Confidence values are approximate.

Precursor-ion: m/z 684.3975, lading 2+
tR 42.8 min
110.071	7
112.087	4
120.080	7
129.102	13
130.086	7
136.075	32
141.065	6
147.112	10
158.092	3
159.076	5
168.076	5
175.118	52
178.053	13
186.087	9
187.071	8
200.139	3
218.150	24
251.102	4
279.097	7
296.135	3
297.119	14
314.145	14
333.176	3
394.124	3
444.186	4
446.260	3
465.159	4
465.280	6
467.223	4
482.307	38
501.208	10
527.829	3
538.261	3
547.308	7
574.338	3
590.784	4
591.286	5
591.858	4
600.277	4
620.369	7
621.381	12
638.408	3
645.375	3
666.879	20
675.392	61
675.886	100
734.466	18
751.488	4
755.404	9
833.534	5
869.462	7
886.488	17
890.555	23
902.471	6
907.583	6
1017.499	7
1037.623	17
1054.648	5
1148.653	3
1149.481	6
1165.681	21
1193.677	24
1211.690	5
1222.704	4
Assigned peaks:
175.118,y1 +R
482.307,y4 +PPL
638.408,y5 +R
751.488,y6 +I
907.583,y8 +GV
1054.648,y9 +F
527.829,y9^2
591.858,y10^2 +Q
620.369,y11^2 +G
186.087,b2 +QG
314.145,b3 +Q
886.488,b8
1193.677,b11 +PPL
465.280,y4-NH3
621.381,y5-NH3
734.466,y6-NH3
833.534,y7-NH3
890.555,y8-NH3
1037.623,y9-NH3
1165.681,y10-NH3
1222.704,y11-NH3
168.076,b2-H2O
296.135,b3-H2O
297.119,b3-NH3
444.186,b4-NH3
501.208,b5-NH3
600.277,b6-NH3
869.462,b8-NH3
158.092,a2
675.392,precursor-H2O^2
675.886,precursor-NH3^2
112.087,immonium R-NH3
120.080,immonium F
Best candidate: QGQFGVIRPPLR (confidence 0.99)
Mods: none | Formula: C62H102N20O15 | Monoisotopic mass: 1366.7834 Da | Mass error: -2.1 ppm | Precursor neutral mass: 1366.780 Da | Residues the ladder does not order: G5-V6, P9-L11

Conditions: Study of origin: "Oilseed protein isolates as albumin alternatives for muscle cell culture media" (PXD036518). Sample details: organism: Brassica napus; material: rapeseed protein isolate; extract: alkaline extraction, acid precipitation, soluble at pH 7.2, ultrafiltration 3 kDa. The digesting enzyme was trypsin. Tandem mass spectra were obtained on Orbitrap Exploris 480 by means of HCD fragmentation.